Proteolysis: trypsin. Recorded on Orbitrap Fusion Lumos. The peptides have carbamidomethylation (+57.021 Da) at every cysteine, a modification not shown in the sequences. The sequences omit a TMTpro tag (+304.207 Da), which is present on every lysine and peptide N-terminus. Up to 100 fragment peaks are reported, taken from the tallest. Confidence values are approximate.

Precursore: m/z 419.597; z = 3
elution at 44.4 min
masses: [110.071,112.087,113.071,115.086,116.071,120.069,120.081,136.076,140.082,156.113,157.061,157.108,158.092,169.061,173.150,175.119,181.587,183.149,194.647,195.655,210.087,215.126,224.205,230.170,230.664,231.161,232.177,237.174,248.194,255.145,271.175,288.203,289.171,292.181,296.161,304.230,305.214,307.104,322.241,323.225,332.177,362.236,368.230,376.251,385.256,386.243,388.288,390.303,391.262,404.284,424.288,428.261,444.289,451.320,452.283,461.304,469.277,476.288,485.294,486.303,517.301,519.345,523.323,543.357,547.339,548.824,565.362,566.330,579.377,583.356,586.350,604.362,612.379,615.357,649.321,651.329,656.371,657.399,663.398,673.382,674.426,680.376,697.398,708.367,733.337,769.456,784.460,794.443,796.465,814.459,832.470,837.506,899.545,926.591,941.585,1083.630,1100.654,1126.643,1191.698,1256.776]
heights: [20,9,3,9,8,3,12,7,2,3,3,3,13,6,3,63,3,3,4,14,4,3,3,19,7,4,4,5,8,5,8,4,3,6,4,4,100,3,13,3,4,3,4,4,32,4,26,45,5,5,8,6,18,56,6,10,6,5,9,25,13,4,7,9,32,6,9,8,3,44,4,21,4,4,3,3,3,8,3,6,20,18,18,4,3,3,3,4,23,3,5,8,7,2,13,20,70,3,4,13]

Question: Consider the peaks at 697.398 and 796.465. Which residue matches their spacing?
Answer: A difference of 99.067 is observed; it matches valine (V), residue mass 99.068.

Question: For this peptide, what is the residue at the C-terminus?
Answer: The residue is arginine (R).

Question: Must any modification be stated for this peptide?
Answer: No.

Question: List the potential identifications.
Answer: RVNPPTLR
Estimated confidence: 98%

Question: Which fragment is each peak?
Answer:
imm R-NH3 112.09
y1-H2O 157.11
y1-NH3 158.09
y1 175.12
b1++ 231.16
y2-NH3 271.18
y2 288.20
y5++ 292.18
int. PPT 296.16
tag ion 305.21
b4++ 386.24
y4-NH3 469.28
b6-H2O++ 476.29
b6++ 485.29
y4 486.30
b2-NH3 543.36
y5-NH3 566.33
y5 583.36
b3-NH3 657.40
b3 674.43
y6-NH3 680.38
y6 697.40
y7 796.47
prec 1256.78

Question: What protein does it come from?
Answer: Inverted formin-2 (Inf2, Q0GNC1), residues 591 to 598.